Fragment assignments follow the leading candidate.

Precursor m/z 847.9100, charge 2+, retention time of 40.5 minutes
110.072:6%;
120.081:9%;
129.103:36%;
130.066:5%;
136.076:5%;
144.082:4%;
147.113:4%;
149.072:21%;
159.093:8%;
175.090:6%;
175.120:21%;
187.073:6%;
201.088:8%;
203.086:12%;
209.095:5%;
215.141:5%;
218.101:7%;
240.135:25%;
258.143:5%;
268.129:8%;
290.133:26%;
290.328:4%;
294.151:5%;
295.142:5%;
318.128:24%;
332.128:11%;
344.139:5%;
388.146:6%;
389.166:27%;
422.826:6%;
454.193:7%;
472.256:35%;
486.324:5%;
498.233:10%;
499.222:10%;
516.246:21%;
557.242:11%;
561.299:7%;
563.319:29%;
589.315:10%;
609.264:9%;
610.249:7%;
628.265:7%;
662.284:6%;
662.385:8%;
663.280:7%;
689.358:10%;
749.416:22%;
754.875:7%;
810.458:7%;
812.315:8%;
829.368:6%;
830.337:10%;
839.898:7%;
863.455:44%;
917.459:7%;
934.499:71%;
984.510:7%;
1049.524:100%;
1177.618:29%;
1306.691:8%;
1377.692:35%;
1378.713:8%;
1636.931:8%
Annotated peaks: y1 +R 175.120 | y5 563.319 | y6 +V 662.385 | y7 +S 749.416 | y8 +N 863.455 | y9 +A 934.499 | y10 +D 1049.524 | y11 +K 1177.618 | y11²⁺ 589.315 | y13 +AE 1377.692 | y13²⁺ 689.358 | y14²⁺ +M 754.875 | b2 +WM 318.128 | b3 +A 389.166 | a2 290.133 | int MA-CO 175.090 | int DA 187.073 | int AE 201.088 | int MA 203.086 | int EK-H2O 240.135 | int EK 258.143 | int MAE 332.128 | int DANS 388.146 | imm W 159.093
Best hit: WMAEKDANSVTSSLR
Match confidence: 0.90
Modifications: none; Elemental formula: C71H115N21O25S; Mass error: -2.3 ppm; Bond coverage: 11 of 14; Protein match: eIF5-mimic protein 1 (BZW2, Q9Y6E2); Protein's organism: Homo sapiens; Order not fixed by the main ion series: T11-L14

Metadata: Species of origin: Homo sapiens. The experiment used HCD for fragmentation.